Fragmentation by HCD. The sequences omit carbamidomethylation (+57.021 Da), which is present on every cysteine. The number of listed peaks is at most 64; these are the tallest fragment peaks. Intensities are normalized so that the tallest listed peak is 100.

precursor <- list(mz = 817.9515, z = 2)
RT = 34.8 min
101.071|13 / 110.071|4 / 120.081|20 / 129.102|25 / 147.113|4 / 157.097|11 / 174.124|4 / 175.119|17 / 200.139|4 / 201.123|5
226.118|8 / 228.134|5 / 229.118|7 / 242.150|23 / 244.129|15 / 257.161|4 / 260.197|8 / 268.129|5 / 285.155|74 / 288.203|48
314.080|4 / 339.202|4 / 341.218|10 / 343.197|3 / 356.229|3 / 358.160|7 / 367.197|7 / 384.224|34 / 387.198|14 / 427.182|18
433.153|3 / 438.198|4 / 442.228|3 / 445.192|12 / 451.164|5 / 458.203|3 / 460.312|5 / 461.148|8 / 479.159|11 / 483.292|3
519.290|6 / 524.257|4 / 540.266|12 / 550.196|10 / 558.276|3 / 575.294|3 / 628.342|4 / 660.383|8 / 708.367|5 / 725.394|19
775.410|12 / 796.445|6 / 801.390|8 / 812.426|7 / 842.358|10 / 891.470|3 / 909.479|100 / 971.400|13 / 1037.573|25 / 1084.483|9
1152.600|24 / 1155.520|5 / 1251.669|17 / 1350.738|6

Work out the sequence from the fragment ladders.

Precursor m/z = 817.9515, charge = 2+, neutral mass = 1633.888 Da.

y ladder as read from the C-terminus, with water plus a proton (19.018) as the base:
y1 175.119: +156.101 = R
y2 288.203: +113.084 = L/I
y ion 628.342: +340.139 = a gap, left open
y ion 725.394: +97.052 = P
y ion 812.426: +87.032 = S
y ion 909.479: +97.053 = P
y ion 1037.573: +128.094 = K
y ion 1152.600: +115.027 = D
y ion 1251.669: +99.069 = V
y ion 1350.738: +99.069 = V
Subtracting the last y ion from MH+: 284.16 = a gap (could be Q + R, in either order)

Take a proton (1.007) as the start and read the b series from the N-terminus:
b ion 157.097: +156.090 = a gap (could be R, or G + V, in either order)
b ion 285.155: +128.058 = Q
b ion 384.224: +99.069 = V
b ion 483.292: +99.068 = V

What the steps support is (156.090 Da)QVVDKPSP(340.139 Da)LR; they leave the rest open. I and L are not distinguished.

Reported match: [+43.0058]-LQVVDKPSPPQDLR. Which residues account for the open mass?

156.090 = [+43.0058]-L (calculated 156.090)
340.139 = PQD (calculated 340.138)
Peptide mass: 1633.879 Da (calculated).

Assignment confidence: confident
Assigned peaks: 175.119 y(1), 288.203 y(2), 628.342 y(5), 725.394 y(6), 812.426 y(7), 909.479 y(8), 1037.573 y(9), 519.290 y(9)^2, 1152.600 y(10), 1251.669 y(11), 1350.738 y(12), 157.097 b(1), 285.155 b(2), 384.224 b(3), 483.292 b(4), 708.367 y(6)-NH3, 891.470 y(8)-H2O, 268.129 b(2)-NH3, 367.197 b(3)-NH3, 129.102 a(1), 257.161 a(2), 356.229 a(3), 200.139 internal-QV-CO, 201.123 internal-DL-CO, 226.118 internal-PQ, 228.134 internal-QV, 229.118 internal-DL, 244.129 internal-DK, 343.197 internal-VDK, 438.198 internal-PPQD, 442.228 internal-QVVD, 101.071 imm Q